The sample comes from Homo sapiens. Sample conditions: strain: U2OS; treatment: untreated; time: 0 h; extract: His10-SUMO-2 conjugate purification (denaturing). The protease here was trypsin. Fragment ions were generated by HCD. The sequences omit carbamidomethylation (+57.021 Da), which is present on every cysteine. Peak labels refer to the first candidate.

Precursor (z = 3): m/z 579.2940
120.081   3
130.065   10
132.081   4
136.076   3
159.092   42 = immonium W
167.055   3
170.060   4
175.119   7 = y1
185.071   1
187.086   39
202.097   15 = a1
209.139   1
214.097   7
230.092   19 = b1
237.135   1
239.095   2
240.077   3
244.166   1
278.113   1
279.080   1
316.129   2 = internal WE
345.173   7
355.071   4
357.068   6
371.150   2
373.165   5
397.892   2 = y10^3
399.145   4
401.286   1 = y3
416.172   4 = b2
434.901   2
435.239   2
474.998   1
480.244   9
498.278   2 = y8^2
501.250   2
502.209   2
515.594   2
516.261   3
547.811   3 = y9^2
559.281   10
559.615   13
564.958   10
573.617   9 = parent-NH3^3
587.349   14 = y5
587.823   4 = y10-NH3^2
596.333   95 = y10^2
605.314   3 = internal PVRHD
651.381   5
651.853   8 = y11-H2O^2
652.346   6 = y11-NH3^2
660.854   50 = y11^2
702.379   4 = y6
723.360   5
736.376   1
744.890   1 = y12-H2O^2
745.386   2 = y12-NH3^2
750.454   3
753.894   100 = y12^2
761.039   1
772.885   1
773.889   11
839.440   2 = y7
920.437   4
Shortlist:
  (+43.01)-WWEPVRHDGELLR (confidence 0.99)
Calculated mass: 1734.8590 Da | Share of listed intensity explained: 67% | Bonds covered: 10 of 12 | Order not fixed by the main ion series: G9-E10